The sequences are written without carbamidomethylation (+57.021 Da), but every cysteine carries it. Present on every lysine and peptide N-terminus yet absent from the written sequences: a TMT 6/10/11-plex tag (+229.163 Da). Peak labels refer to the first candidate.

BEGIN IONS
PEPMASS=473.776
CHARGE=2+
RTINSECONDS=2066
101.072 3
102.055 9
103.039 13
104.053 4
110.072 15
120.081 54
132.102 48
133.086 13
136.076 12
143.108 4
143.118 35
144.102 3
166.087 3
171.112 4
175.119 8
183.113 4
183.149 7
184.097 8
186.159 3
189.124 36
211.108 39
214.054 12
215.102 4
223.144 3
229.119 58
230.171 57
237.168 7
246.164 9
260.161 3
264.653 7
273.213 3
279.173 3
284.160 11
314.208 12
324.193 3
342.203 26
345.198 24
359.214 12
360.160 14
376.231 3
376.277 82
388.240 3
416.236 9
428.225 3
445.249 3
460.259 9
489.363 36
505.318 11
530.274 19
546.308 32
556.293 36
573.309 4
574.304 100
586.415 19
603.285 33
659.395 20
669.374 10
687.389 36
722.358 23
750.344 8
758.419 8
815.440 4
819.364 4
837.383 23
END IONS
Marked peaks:
y1	132.102
y2-H2O	171.112
y2	189.124
tag ion	230.171
y3	260.161
b1	345.198
a2	388.240
b2	416.236
a4	546.308
b4-H2O	556.293
b4	574.304
a5	659.395
b5-H2O	669.374
b5	687.389
b6	758.419
b7	815.440
Match: DAGTIAGL (0.99)
PTMs: only the fixed ones
Elemental formula: C38[13C]4H72N9[15N]O14
Calculated monoisotopic mass: 945.5334 Da
Bonds covered: 6 of 7
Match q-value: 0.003
Cleavage: one end was not made by the enzyme

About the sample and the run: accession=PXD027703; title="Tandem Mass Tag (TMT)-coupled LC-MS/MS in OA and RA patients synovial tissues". The analysed material came from Homo sapiens. The sample: run type: fraction series; material: synovial tissue; mixed groups: rheumatoid arthritis pools and osteoarthritis pools; extract: high pH reversed-phase peptide fraction. Enzymatic digestion was performed using trypsin. MS2 spectra: HCD, acquired on Q Exactive.